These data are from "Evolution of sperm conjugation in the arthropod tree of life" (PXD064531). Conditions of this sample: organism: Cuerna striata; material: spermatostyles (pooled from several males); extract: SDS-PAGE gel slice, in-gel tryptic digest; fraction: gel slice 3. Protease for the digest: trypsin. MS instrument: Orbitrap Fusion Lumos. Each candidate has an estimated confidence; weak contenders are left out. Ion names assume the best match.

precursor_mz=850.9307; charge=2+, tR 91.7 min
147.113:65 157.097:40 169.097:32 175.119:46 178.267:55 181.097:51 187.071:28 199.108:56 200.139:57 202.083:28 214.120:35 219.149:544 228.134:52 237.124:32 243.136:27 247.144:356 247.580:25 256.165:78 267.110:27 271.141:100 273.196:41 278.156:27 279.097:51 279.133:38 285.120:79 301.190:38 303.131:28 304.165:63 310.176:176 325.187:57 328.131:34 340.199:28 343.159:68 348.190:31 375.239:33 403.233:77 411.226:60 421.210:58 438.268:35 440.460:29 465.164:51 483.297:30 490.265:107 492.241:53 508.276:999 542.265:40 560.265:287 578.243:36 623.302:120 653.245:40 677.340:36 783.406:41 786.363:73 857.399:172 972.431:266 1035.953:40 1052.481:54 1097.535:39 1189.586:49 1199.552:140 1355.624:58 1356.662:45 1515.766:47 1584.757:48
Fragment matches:
  147.11 y1
  310.18 y2
  411.23 y3
  508.28 y4
  623.30 y5
  786.36 y6
  857.40 y7
  972.43 y8
  1199.55 y10
  247.14 b2
  403.23 b4
  490.27 y4-H2O
  219.15 a2
  375.24 a4
  157.10 VG internal
  181.10 PT-H2O internal
  187.07 DA internal
  199.11 PT internal
  200.14 NL-CO internal
  214.12 VN internal
  228.13 NL internal
  256.17 VVG internal
  271.14 GVN internal
  279.10 YD internal
  343.16 NLD internal
  465.16 DAYD internal
Potential peptides:
* FVVGVNLDAYDPTYK	almost certain
Mods: none
Molecular formula: C80H117N17O24
Residues whose order the peaks leave open: F1-V2, V3-G4, N6-L7